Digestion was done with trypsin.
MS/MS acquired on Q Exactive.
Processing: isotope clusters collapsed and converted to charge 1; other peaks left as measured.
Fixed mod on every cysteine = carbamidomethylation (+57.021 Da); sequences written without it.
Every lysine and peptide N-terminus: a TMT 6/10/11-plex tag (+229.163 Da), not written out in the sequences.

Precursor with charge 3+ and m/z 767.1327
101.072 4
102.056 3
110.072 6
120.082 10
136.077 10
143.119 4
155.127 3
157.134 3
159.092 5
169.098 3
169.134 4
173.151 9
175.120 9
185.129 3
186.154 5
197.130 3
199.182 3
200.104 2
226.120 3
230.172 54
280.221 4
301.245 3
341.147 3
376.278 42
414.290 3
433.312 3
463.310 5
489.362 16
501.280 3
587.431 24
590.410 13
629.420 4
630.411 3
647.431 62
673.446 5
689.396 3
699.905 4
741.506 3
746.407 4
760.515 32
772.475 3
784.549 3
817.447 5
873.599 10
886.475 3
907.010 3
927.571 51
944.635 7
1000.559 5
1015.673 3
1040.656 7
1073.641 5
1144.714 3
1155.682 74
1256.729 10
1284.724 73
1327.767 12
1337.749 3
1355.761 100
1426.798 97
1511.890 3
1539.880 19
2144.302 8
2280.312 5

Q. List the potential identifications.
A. KPGADIDEAALIGTLK (secure, 99%)

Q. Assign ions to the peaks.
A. 102.056 [imm(E)]; 157.134 [internal-AL-CO]; 185.129 [internal-AL]; 226.120 [internal-PGA]; 230.172 [tag ion]; 341.147 [internal-PGAD]; 376.278 [y1]; 489.362 [y2]; 587.431 [b1]; 590.410 [y3]; 629.420 [y4-H2O]; 630.411 [y4-NH3]; 647.431 [y4]; 741.506 [b3]; 760.515 [y5]; 873.599 [y6]; 927.571 [b5]; 944.635 [y7]; 1015.673 [y8]; 1040.656 [b6]; 1144.714 [y9]; 1155.682 [b7]; 1256.729 [a8]; 1284.724 [b8]; 1327.767 [a9]; 1337.749 [b9-H2O]; 1355.761 [b9]; 1426.798 [b10]; 1511.890 [a11]; 1539.880 [b11]

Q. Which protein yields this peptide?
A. Acyl-CoA synthetase (H16_A2978, Q0K7G7), residues 508 to 523 (shared; other genes: 1).

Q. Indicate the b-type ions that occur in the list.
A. b1, b3, b5, b6, b7, b8, b9, b10 and b11.

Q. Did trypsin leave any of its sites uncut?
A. None.